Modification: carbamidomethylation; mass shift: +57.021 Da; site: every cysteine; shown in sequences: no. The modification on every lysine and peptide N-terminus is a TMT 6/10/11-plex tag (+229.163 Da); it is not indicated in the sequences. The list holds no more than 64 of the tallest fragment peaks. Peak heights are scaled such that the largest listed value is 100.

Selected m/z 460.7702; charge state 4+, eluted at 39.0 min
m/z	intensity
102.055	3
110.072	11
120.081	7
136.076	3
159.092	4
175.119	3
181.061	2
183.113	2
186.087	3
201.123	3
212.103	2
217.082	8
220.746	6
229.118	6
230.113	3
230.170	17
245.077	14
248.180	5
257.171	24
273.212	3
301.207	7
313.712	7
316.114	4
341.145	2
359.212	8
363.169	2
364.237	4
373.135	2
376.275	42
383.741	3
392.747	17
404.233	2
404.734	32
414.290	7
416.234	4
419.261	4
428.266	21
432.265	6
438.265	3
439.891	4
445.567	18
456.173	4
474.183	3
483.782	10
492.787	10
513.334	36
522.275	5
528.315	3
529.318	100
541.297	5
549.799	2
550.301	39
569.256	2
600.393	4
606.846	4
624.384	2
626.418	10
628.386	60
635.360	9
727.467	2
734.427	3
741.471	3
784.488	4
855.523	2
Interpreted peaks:
ion	m/z
immonium E	102.055
immonium H	110.072
int. ID-CO	201.123
int. AGT-H2O	212.103
int. DE-CO	217.082
int. ID	229.118
int. AGT	230.113
whole tag	230.170
int. DE	245.077
y2++	257.171
a1	273.212
b1	301.207
y3++	313.712
int. DEA	316.114
y4++	364.237
int. DEAG	373.135
y1	376.275
y5-H2O++	383.741
y5++	392.747
b2	414.290
y6-H2O++	419.261
y6++	428.266
y7-H2O++	483.782
y7++	492.787
y2	513.334
b3	529.318
y8-H2O++	541.297
y8++	550.301
a4	600.393
y9++	606.846
y3	626.418
b4	628.386
y4	727.467
b5	741.471
y5	784.488
y6	855.523
Best candidate: AIDVIDEAGTLHK (prob. 0.99)
Modified residues: only the fixed ones
Molecular formula: C76[13C]8H140N18[15N]2O25
Bonds covered: 12 of 12
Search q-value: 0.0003
Neutral mass: 1839.052 Da
Order not shown by the fragments: none

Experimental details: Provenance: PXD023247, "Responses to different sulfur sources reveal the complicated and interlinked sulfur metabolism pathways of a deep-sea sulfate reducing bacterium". The sample comes from Oceanidesulfovibrio marinus. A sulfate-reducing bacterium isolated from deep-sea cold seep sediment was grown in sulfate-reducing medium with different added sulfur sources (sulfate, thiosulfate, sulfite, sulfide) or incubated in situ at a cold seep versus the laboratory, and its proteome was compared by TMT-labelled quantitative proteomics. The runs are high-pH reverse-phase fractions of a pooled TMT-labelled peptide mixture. Sample conditions: run type: fraction series; strain: CS1; material: cells. Protease: trypsin. Data were collected with HCD fragmentation on Q Exactive Plus.